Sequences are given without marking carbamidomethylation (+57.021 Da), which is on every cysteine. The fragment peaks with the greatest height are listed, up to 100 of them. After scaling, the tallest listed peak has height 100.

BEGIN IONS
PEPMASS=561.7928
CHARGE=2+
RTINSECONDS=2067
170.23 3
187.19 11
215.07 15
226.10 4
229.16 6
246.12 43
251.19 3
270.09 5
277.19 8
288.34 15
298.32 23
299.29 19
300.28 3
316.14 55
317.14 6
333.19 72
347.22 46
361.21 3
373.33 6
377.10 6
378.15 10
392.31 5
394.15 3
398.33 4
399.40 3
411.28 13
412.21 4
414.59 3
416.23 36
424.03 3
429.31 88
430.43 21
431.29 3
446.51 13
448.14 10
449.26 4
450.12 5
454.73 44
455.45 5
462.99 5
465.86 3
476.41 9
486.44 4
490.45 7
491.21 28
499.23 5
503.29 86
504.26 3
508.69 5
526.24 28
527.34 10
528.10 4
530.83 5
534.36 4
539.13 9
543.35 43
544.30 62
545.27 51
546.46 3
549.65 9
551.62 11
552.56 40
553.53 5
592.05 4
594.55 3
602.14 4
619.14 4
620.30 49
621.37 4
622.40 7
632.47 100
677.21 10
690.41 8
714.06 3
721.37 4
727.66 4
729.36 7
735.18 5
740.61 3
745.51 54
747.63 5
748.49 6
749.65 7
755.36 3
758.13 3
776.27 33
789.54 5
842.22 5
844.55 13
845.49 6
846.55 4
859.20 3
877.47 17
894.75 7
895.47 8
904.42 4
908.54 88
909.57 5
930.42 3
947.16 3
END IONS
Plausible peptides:
  N[Deamidated]VYIEGVTAR, firm, 99%
Modifications: deamidation on N1; Monoisotopic mass: 1121.5717 Da; Intensity explained: 45%; Bonds covered: 7 of 9; Order taken from the database: N1-V2, A9-R10
Labelled peaks: 187.19 (a2); 215.07 (b2); 229.16 (y2-17); 246.12 (y2); 347.22 (y3); 361.21 (b3-17); 378.15 (b3); 454.73 (y8(2+)); 491.21 (b4); 503.29 (y5); 552.56 (precursor-18(2+)); 620.30 (b5); 621.37 (b5 iso1); 632.47 (y6); 677.21 (b6); 745.51 (y7); 776.27 (b7); 877.47 (b8); 908.54 (y8); 909.57 (y8 iso1); 930.42 (b9-18)

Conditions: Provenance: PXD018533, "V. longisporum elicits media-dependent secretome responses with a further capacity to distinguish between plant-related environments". The sample analysed here came from Verticillium longisporum. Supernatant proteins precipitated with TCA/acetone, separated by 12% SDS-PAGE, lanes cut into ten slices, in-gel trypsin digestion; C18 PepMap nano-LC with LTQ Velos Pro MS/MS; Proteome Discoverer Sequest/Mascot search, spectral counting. The sample: strain: Vl43; material: culture supernatant (exoproteome); medium: simulated xylem medium; time: 4 days in test medium after 4 days pre-culture. The digestion used trypsin. Spectra were recorded on LTQ Orbitrap Velos using CID fragmentation. Low-resolution MS/MS; allow 0.5 m/z on fragment masses.